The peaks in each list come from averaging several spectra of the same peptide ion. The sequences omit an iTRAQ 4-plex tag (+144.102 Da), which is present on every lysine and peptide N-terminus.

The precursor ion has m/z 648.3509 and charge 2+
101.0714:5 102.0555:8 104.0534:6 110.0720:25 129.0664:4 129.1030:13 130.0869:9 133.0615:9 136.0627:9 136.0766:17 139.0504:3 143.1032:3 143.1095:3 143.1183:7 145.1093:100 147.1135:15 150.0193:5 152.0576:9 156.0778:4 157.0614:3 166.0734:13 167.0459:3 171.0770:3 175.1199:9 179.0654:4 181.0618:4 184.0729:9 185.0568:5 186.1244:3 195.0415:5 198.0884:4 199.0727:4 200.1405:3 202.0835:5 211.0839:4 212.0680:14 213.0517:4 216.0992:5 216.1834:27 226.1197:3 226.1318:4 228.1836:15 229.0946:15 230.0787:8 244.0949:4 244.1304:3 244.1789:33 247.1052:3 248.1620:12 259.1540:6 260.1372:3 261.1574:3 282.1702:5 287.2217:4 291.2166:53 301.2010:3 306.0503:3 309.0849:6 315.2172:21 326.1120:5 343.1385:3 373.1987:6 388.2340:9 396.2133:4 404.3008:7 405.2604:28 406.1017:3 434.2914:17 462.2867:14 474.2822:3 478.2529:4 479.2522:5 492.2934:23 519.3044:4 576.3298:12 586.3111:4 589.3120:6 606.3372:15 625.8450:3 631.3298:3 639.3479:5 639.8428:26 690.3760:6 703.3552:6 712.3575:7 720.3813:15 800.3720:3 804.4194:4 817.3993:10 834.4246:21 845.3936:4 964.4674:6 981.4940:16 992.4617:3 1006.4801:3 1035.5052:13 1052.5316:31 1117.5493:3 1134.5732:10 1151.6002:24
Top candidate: VAFNNNSNK
Certainty: secure
Formula: C50[13C]6H90N16[15N]2O17
Intensity explained: 56%
Backbone bonds with an ion: 8 of 8
Order not shown by the fragments: none
Ion assignments:
291.2166: y1
405.2604: y2
492.2934: y3
606.3372: y4
720.3813: y5
834.4246: y6
981.4940: y7
1052.5316: y8
244.1789: b1
315.2172: b2
462.2867: b3
576.3298: b4
690.3760: b5
804.4194: b6
388.2340: y2-NH3
474.2822: y3-H2O
589.3120: y4-NH3
703.3552: y5-NH3
817.3993: y6-NH3
964.4674: y7-NH3
1035.5052: y8-NH3
216.1834: a1
287.2217: a2
434.2914: a3
639.3479: prec-H2O²⁺
639.8428: prec-NH3²⁺
184.0729: int. NS-H2O
202.0835: int. NS
229.0946: int. NN
343.1385: int. NNN
145.1093: intact tag

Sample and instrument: The sample originates from Plasmodium falciparum. The fragments were produced by HCD.